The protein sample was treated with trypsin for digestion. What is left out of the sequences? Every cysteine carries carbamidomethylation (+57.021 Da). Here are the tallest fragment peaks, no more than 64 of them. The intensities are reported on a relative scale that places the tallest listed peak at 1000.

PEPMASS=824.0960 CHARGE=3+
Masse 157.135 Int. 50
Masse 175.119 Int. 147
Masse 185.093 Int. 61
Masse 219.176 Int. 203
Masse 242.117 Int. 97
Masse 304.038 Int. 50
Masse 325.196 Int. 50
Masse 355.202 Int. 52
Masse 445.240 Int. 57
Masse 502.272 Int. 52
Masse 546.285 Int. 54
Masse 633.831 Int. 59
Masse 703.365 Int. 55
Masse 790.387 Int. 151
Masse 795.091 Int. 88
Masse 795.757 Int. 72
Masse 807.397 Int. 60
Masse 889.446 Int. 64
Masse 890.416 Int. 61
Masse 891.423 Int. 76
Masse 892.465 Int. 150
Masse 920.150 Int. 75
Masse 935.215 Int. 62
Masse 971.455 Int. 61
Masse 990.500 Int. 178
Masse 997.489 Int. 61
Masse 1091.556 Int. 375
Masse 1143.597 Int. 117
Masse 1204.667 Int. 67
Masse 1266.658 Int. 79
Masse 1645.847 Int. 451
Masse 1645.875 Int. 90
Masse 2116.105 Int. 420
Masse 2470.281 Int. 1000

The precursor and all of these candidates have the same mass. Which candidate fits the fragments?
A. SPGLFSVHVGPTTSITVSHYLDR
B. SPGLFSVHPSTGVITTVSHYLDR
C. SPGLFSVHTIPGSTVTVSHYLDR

Selected: B, SPGLFSVHPSTGVITTVSHYLDR. Matching b and y ions: 12 for A, 16 for B and 12 for C.

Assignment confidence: 0.99
Explained peaks: 175.12 = y1, 185.09 = b2, 242.12 = b3, 355.20 = b4, 445.24 = y7 2+, 502.27 = b5, 546.29 = y9 2+, 633.83 = b13 2+, 703.37 = y5, 790.39 = y6, 795.09 = y22 3+, 889.45 = y7, 990.50 = y8, 1091.56 = y9, 1143.60 = y21 2+, 1266.66 = b13, 1645.85 = y15, 2116.11 = y19, 2470.28 = prec